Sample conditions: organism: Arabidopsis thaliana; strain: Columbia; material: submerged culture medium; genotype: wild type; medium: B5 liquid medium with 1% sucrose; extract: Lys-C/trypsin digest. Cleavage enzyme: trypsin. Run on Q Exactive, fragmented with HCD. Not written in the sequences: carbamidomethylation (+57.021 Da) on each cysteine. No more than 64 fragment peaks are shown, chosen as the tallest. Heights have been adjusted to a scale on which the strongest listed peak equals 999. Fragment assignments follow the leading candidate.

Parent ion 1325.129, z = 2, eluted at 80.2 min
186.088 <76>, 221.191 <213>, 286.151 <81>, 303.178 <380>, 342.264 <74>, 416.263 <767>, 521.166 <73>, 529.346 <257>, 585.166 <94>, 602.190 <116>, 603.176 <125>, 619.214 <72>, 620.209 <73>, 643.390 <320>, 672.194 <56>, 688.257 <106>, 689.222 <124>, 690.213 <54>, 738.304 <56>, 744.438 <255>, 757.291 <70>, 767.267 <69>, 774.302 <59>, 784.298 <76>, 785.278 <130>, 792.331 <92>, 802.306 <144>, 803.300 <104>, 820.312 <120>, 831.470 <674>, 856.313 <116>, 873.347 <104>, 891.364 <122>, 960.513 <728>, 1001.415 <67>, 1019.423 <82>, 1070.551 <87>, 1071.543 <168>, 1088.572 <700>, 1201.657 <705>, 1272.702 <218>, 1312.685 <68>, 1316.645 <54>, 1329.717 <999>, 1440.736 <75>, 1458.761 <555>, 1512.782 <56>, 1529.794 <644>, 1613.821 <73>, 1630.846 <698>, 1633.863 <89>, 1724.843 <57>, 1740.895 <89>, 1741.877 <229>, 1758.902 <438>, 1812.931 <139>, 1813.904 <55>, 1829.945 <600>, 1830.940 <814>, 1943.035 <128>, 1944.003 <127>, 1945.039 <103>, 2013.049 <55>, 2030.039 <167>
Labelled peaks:
| m/z | ion |
|---|---|
| 303.178 | y2 +QR |
| 416.263 | y3 +L |
| 529.346 | y4 +I |
| 643.390 | y5 +N |
| 744.438 | y6 +T |
| 831.470 | y7 +S |
| 960.513 | y8 +E |
| 1088.572 | y9 +Q |
| 1201.657 | y10 +L |
| 1272.702 | y11 +A |
| 1329.717 | y12 +G |
| 1458.761 | y13 +E |
| 1529.794 | y14 +A |
| 1630.846 | y15 +T |
| 1758.902 | y16 +Q |
| 1829.945 | y17 +A |
| 1943.035 | y18 +L |
| 2030.039 | y19 +S |
| 186.088 | b2 +NA |
| 820.312 | b8 |
| 286.151 | y2-NH3 |
| 1070.551 | y9-H2O |
| 1071.543 | y9-NH3 |
| 1312.685 | y12-NH3 |
| 1440.736 | y13-H2O |
| 1512.782 | y14-NH3 |
| 1613.821 | y15-NH3 |
| 1740.895 | y16-H2O |
| 1741.877 | y16-NH3 |
| 602.190 | b6-H2O |
| 603.176 | b6-NH3 |
| 689.222 | b7-H2O |
| 802.306 | b8-H2O |
| 873.347 | b9-H2O |
| 1830.940 | y17 iso1 |
Candidate peptides:
1) NAN[Deamidated]DGM[Oxidation]SLAQTAEGALQESTNILQR, 0.65
2) N[Deamidated]ANDGM[Oxidation]SLAQTAEGALQESTNILQR, 0.30
Same sequence; the site is what is uncertain.
From protein: Flagellin (fliC, Q884Y7) | Neutral mass: 2648.243 Da